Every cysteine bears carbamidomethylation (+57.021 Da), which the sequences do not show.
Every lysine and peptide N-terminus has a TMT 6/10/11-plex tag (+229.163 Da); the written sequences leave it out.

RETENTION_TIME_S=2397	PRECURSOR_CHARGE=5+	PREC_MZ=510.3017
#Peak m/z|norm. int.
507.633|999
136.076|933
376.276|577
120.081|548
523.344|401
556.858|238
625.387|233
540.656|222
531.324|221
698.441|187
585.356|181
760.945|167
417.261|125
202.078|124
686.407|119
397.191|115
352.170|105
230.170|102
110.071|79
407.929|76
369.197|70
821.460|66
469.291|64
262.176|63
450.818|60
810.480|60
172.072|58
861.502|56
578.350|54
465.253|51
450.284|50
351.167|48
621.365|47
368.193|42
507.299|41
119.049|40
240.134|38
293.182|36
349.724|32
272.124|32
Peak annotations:
376.276 → y1
523.344 → y2
262.176 → y2(2+)
686.407 → y3
450.818 → b4(2+)
556.858 → b6(2+)
625.387 → b7(2+)
417.261 → b7(3+)
450.284 → b8(3+)
469.291 → b9(3+)
760.945 → b10(2+)
507.633 → b10(3+)
810.480 → b11(2+)
540.656 → b11(3+)
578.350 → b12(3+)
621.365 → b13(3+)
272.124 → internal VGD
110.071 → imm. H
120.081 → imm. F
136.076 → imm. Y
230.170 → whole tag
Interpretation: IISKPDHVGDVLEYFK [very high]
Calculated monoisotopic mass: 2546.4717 Da; Precursor mass error: +0.2 ppm; Matched intensity: 77%; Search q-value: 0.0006; Observed mass: 2546.472 Da; Order taken from the database: I1-K4, P5-D6

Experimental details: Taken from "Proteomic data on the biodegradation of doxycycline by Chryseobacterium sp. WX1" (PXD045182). The sample derives from Chryseobacterium sp. P567. Sample details: strain: WX1; material: cells; time: 24 h; medium: doxycycline degradation medium. The digest was prepared with trypsin. Fragmentation by HCD; spectra measured on Orbitrap Exploris 480.